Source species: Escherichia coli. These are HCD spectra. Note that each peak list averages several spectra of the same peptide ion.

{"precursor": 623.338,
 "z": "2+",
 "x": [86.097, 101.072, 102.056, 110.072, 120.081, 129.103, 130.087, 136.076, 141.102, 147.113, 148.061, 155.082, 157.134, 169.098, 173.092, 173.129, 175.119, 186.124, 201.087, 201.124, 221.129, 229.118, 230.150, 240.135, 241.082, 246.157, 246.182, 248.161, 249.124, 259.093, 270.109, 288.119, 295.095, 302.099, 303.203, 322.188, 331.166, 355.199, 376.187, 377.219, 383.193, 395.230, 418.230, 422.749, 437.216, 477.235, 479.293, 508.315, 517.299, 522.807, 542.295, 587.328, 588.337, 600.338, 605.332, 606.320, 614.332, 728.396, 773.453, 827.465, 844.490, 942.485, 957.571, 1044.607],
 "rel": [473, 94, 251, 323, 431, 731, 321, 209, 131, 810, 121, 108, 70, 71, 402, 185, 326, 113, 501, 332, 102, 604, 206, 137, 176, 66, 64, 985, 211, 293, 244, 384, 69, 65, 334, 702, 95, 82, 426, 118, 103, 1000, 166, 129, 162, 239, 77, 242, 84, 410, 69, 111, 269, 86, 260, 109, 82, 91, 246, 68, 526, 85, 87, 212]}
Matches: {"AESIAK[+58.0055]AVDGVK": "99%"}
Mods: carboxymethylation on K6; Chemical formula: C53H92N14O20; Share of listed intensity explained: 32%; Bonds covered: 8 of 11; Protein's organism: Escherichia coli; Residues the ladder does not order: A1-E2, I4-K6
What each peak is: 86.10: imm L/I, 102.06: imm E, 129.10: y1-H2O, 130.09: y1-NH3, 147.11: y1, 173.09: a2, 201.09: b2, 246.18: y2, 270.11: b3-H2O, 288.12: b3, 303.20: y3, 383.19: b4-H2O, 418.23: y4, 517.30: y5, 588.34: y6, 614.33: precursor-H2O 2+, 827.47: y8-H2O